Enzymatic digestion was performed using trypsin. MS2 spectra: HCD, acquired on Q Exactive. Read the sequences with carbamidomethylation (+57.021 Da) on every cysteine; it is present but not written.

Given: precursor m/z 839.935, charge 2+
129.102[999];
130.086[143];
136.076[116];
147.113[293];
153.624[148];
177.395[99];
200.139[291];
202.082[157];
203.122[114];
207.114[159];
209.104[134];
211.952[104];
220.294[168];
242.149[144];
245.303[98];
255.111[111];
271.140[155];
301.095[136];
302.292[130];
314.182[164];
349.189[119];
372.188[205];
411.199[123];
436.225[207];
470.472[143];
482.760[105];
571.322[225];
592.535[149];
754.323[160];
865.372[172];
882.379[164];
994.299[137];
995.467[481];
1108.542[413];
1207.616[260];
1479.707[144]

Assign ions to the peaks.
147.113: y1 +K
349.189: y3 +AM
436.225: y4 +S
754.323: y7 +CSA
882.379: y8 +Q
995.467: y9 +L
1108.542: y10 +I
1207.616: y11 +V
1479.707: y14 +NSA
200.139: b2 +AK
314.182: b3 +N
571.322: b6 +SAV
129.102: y1-18
130.086: y1-17
202.082: internal NS
242.149: internal LQ
372.188: internal NSAV

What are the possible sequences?
1. AKNSAVILQCSASAMK, 99%

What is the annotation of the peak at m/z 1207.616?
m/z 1207.616: y11, the last 11 residues (VILQCSASAMK), charge 1+.